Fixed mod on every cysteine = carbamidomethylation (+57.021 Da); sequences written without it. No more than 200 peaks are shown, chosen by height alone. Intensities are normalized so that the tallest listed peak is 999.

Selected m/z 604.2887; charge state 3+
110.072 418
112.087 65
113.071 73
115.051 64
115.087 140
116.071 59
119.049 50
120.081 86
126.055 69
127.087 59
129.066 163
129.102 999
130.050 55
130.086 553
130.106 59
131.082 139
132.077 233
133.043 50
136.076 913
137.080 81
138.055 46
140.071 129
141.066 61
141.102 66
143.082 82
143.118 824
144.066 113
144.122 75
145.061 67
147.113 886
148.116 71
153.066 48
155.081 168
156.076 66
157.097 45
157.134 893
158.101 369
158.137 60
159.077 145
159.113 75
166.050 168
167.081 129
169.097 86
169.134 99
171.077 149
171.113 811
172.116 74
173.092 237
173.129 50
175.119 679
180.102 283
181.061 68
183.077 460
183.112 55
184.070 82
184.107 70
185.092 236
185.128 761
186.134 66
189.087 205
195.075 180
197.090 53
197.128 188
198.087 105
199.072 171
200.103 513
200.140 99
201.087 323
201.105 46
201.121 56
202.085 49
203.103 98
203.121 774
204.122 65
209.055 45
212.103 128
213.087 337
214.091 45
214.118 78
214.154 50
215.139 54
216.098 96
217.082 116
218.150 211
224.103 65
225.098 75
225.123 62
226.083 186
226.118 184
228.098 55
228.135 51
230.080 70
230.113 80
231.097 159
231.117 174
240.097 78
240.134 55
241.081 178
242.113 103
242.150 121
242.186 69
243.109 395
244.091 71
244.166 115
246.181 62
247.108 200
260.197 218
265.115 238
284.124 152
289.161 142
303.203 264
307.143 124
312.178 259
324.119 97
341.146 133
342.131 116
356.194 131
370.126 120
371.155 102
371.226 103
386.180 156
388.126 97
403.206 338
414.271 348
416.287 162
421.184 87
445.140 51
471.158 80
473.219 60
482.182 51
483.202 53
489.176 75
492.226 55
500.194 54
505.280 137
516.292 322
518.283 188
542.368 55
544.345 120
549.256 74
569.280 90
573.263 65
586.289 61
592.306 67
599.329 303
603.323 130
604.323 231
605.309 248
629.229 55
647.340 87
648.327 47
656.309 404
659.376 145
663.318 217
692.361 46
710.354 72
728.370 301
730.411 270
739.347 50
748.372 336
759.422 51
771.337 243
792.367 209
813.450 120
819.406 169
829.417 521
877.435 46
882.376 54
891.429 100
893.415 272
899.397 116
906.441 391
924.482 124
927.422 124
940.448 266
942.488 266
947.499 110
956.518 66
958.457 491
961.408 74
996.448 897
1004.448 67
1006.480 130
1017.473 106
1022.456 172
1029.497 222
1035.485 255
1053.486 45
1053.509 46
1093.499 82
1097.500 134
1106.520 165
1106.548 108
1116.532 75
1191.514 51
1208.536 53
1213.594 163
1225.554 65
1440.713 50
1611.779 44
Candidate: MVNQLQTPQDSQEHR
Conf.: 0.99
Other contenders: none
PTMs: none
Molecular formula: C73H119N25O27S
Calculated mass: 1809.8428 Da
Bonds covered: 11 of 14
Taxon: Spodoptera frugiperda
Precursor neutral mass: 1809.844 Da
Stretches of unproven order: M1-V2, N3-Q4, Q12-E13
Interpreted peaks:
110.07 → imm(H)
112.09 → imm(R-NH3)
175.12 → y1
203.12 → a2
204.12 → a2 isotope
231.12 → b2
312.18 → y2
473.22 → b4
549.26 → y9²⁺
569.28 → y4
656.31 → y5
771.34 → y6
882.38 → y7-NH3
899.40 → y7
996.45 → y8
1097.50 → y9
1208.54 → y10-NH3
1225.55 → y10

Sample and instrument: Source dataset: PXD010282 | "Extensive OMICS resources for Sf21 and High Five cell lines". The study covers Spodoptera frugiperda and Trichoplusia ni. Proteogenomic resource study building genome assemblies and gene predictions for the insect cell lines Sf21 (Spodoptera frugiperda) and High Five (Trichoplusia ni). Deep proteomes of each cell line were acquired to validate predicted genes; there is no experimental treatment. The sample: strain: Sf21; material: cells; extract: tryptic peptides, high pH reversed-phase prefractionated; method: MaxQuant Andromeda peak list, HCD FTMS. The digesting enzyme was trypsin. These are deconvoluted peaks, so an ion of higher charge, the precursor included, can appear at its 1+ m/z.